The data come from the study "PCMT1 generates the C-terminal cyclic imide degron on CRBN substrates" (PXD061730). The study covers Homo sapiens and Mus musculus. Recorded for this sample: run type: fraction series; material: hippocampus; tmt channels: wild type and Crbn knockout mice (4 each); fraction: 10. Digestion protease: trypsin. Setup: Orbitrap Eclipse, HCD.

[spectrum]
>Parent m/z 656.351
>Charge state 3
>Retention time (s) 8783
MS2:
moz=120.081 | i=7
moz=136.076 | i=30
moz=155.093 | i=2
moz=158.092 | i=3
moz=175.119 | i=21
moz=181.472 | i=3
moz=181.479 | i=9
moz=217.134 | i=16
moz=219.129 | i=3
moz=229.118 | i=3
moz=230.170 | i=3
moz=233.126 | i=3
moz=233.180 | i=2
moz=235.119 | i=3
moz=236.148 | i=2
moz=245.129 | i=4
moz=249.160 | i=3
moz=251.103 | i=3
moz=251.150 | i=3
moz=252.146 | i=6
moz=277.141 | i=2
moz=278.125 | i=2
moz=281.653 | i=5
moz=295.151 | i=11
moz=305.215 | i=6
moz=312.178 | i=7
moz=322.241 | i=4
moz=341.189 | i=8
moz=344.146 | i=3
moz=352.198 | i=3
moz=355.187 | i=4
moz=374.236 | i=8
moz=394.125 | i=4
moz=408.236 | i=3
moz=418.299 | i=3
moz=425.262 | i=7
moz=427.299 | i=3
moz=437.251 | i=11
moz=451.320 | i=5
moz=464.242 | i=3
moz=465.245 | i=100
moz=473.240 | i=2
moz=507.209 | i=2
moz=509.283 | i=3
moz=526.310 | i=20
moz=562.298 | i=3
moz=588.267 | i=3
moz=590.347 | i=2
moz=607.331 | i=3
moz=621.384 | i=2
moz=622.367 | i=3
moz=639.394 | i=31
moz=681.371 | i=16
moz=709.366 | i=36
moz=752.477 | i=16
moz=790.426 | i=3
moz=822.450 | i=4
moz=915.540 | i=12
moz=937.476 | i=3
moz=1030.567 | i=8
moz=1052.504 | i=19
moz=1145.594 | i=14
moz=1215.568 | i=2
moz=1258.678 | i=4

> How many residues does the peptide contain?
13 residues in total.

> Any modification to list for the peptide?
Yes, report a TMTpro tag on the N-terminus and carbamidomethylation on C1.

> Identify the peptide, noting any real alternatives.
[TMTpro]-C[Carbamidomethyl]PFIDDYILTLHR (0.99)

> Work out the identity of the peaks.
465.245 is b1 | 709.366 is b3 | 639.394 is y5 | 136.076 is imm(Y) | 175.119 is y1 | 526.310 is y4 | 1052.504 is b6 | 217.134 is int PF-CO | 752.477 is y6 | 681.371 is a3 | 1145.594 is y9 | 915.540 is y7 | 437.251 is a1 | 295.151 is y2-NH3 | 1030.567 is y8 | 312.178 is y2 | 425.262 is y3 | 120.081 is imm(F) | 305.215 is intact tag | 822.450 is b4 | 245.129 is int PF | 394.125 is int DDY | 1258.678 is y10 | 344.146 is int IDD | 251.150 is int LH | 562.298 is b2 | 229.118 is int ID | 588.267 is int PFIDD | 408.236 is y3-NH3 | 622.367 is y5-NH3 | 158.092 is y1-NH3 | 937.476 is b5 | 509.283 is y4-NH3 | 352.198 is int TLH | 1215.568 is b7 | 621.384 is y5-H2O | 507.209 is int IDDY | 473.240 is int PFID

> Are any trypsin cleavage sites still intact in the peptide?
Count: 0.

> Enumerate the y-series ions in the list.
y1, y2, y3, y4, y5, y6, y7, y8, y9 and y10.